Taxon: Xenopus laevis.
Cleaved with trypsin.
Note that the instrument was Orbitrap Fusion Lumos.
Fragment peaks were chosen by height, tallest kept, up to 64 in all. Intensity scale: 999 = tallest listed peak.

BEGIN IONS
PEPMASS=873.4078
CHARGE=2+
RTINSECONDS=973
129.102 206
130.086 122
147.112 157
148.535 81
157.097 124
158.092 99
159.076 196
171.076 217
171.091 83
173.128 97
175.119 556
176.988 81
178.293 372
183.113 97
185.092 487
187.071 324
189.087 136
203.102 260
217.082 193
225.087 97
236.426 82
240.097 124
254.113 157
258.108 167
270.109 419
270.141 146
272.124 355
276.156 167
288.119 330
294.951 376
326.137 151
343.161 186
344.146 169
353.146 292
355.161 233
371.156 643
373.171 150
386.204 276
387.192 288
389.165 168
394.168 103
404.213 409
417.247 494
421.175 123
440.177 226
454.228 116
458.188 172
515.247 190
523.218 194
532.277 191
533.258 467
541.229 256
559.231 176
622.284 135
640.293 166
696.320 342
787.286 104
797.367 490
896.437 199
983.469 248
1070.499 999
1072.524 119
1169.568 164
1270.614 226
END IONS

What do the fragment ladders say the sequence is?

From precursor m/z 873.4078 and charge 2+, the neutral mass comes to 1744.801 Da.

y series (read from the C-terminus; start 19.018, water plus a proton):
y1 147.112: +128.094 = K
y2 276.156: +129.044 = E
y3 404.213: +128.057 = Q
y4 533.258: +129.045 = E
y5 696.320: +163.062 = Y
y6 797.367: +101.047 = T
y7 896.437: +99.070 = V
y8 983.469: +87.032 = S
y9 1070.499: +87.030 = S
y10 1169.568: +99.069 = V
y11 1270.614: +101.046 = T
Whole peptide (MH+) minus the last y ion: 475.19 = a gap, not read here

Beginning at a proton (1.007), read the b ions from the N-terminus:
b 187.071: +186.064 = a gap that could be W, or A + D, or E + G
b 288.119: +101.048 = T
b 389.165: +101.046 = T

Between the cleavages of b 389.165 and y 1270.614, by the precursor mass: 87.04 = S

From these steps alone: [186.064]TTSTVSSVTYEQEK.

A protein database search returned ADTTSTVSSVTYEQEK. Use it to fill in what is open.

- AD: calculated 186.064, observed 186.064
Whole peptide: calculated 1744.800 Da, measured 1744.801.

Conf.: very high, 99%
Peak identities: 1070.499 [y9]; 371.156 [b4-H2O]; 797.367 [y6]; 185.092 [internal-TT-H2O]; 533.258 [y4]; 270.109 [b3-H2O]; 404.213 [y3]; 696.320 [y5]; 288.119 [b3]; 187.071 [b2]; 387.192 [y3-NH3]; 386.204 [y3-H2O]; 203.102 [internal-TT]; 983.469 [y8]; 1270.614 [y11]; 171.076 [internal-TS-H2O]; 129.102 [y1-H2O]; 896.437 [y7]; 159.076 [a2]; 217.082 [internal-DT]; 515.247 [y4-H2O]; 559.231 [b6-H2O]; 458.188 [b5-H2O]; 389.165 [b4]; 258.108 [internal-EQ]; 276.156 [y2]; 1169.568 [y10]; 147.112 [y1]; 189.087 [internal-TS]; 240.097 [internal-EQ-H2O]; 421.175 [internal-YEQ]; 130.086 [y1-NH3]